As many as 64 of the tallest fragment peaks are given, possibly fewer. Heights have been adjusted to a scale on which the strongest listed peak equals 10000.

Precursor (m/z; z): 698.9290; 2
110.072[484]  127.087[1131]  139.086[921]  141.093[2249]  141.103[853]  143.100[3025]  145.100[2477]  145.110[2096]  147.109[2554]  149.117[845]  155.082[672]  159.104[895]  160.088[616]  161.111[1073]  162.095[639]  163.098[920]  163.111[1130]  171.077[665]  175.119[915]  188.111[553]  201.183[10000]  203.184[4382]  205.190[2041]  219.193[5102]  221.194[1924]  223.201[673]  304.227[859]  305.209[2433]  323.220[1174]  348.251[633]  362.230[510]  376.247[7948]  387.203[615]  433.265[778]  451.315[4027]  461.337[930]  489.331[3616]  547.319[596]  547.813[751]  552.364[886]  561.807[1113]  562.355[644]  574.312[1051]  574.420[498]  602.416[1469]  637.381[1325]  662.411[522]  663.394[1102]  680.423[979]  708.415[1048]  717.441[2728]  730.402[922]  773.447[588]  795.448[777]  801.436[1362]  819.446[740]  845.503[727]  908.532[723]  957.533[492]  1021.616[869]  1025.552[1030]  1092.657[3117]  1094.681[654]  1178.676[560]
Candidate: (+304.21)-ALLDQTK(+304.21) - 0.99
Error: -8.0 ppm
Share of listed intensity explained: 31%
Bonds covered: 6 of 6
Source protein: Talin-1 (TLN1, Q9Y490)
Position in protein: 1760-1766
Protein's organism: Homo sapiens
Precursor neutral mass: 1395.843 Da
Stretches of unproven order: none
Peak assignments:
305.209,intact tag
348.251,a1
376.247,b1
451.315,y1
461.337,a2
489.331,b2
552.364,y2
574.420,a3
602.416,b3
662.411,y3-H2O
663.394,y3-NH3
680.423,y3
717.441,b4
795.448,y4
845.503,b5
908.532,y5
1021.616,y6

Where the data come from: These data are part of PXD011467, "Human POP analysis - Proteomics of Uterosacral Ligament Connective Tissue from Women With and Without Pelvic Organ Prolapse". The sample was taken from Homo sapiens. Recorded for this sample: material: uterosacral ligament connective tissue. The peptides come from proteins digested with trypsin. Data acquired on Q Exactive.